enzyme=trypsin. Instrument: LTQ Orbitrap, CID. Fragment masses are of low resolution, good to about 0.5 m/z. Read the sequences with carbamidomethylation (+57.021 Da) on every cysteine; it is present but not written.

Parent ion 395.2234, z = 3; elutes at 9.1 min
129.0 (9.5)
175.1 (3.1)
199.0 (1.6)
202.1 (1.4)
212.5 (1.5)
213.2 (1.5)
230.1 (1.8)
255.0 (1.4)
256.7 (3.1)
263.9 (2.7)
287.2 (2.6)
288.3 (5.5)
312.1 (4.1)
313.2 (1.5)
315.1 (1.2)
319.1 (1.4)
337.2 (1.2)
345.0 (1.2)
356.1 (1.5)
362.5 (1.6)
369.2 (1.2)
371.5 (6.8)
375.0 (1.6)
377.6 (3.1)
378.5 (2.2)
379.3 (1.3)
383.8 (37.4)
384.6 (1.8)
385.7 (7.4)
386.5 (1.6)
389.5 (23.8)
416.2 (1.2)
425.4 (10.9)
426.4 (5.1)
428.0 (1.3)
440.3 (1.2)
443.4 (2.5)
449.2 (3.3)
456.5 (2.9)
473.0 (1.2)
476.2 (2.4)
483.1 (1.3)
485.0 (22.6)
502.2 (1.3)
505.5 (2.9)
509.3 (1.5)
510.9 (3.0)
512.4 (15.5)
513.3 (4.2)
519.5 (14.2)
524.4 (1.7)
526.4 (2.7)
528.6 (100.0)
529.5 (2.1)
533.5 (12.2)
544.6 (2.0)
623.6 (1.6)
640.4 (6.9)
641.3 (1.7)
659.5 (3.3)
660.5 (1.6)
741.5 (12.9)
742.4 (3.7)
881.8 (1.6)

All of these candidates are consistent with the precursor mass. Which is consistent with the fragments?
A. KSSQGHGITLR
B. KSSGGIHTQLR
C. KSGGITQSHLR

Answer: C
The number of matched b and y ions is 11 for A, 9 for B and 17 for C.

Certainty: 90%
Alternative assignments: KSGGLTQSHLR, probability 10%
Peaks accounted for (top candidate): 175.1 y1, 288.3 y2, 425.4 y3, 512.4 y4, 256.7 y4²⁺, 640.4 y5, 741.5 y6, 456.5 y8²⁺, 485.0 y9²⁺, 528.6 y10²⁺, 443.4 b5, 505.5 b10²⁺, 519.5 y10-H2O²⁺, 526.4 b6-H2O, 389.5 precursor-H2O³⁺, 513.3 y4 M+1, 641.3 y5 M+1